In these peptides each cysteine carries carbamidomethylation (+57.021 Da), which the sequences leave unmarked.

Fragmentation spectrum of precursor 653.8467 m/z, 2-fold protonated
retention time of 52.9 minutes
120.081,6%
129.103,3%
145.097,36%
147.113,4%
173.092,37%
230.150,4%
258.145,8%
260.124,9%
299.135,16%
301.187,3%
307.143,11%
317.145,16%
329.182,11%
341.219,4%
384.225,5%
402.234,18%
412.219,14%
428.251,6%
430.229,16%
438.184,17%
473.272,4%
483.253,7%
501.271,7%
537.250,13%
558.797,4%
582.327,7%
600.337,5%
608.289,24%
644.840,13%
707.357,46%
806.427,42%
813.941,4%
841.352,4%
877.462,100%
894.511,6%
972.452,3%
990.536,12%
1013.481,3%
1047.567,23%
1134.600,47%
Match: TASGIAVVAVMCK (confidence 0.99)
PTMs: only the fixed ones
Chemical formula: C55H99N15O17S2
Calculated mass: 1305.6785 Da
Precursor mass error: +0.3 ppm
Explained intensity: 91%
Backbone bonds with an ion: 11 of 12
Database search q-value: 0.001
Organism: Schizosaccharomyces pombe
Explained peaks:
120.081,6% "?"
129.103,3% "y1-H2O"
145.097,36% "a2"
147.113,4% "y1"
173.092,37% "b2"
230.150,4% "?"
258.145,8% "int. SGI"
260.124,9% "b3"
299.135,16% "b4-H2O"
301.187,3% "?"
307.143,11% "y2"
317.145,16% "b4"
329.182,11% "int. ASGI"
341.219,4% "int. GIAV"
384.225,5% "?"
402.234,18% "a5"
412.219,14% "b5-H2O"
428.251,6% "?"
430.229,16% "b5"
438.184,17% "y3"
473.272,4% "a6"
483.253,7% "b6-H2O"
501.271,7% "b6"
537.250,13% "y4"
558.797,4% "y11-H2O 2+"
582.327,7% "b7-H2O"
600.337,5% "b7"
608.289,24% "y5"
644.840,13% "parent-H2O 2+"
707.357,46% "y6"
806.427,42% "y7"
813.941,4% "?"
841.352,4% "?"
877.462,100% "y8"
894.511,6% "?"
972.452,3% "?"
990.536,12% "?"
1013.481,3% "?"
1047.567,23% "y10"
1134.600,47% "y11"

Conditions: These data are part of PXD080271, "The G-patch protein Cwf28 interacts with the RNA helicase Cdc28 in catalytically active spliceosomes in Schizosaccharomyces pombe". The origin of the sample is Schizosaccharomyces pombe. Recorded for this sample: strain: h- cwf28-TAP::KanMX4; genotype: Cwf28 C-terminally TAP-tagged; material: tandem affinity purification eluate from cells; treatment: bait: Cwf28-TAP; medium: YE + 5S, 32 °C; extract: tandem affinity purification, tryptic digest. Protease: trypsin. Mass spectrometer LTQ Orbitrap Elite, fragmentation HCD.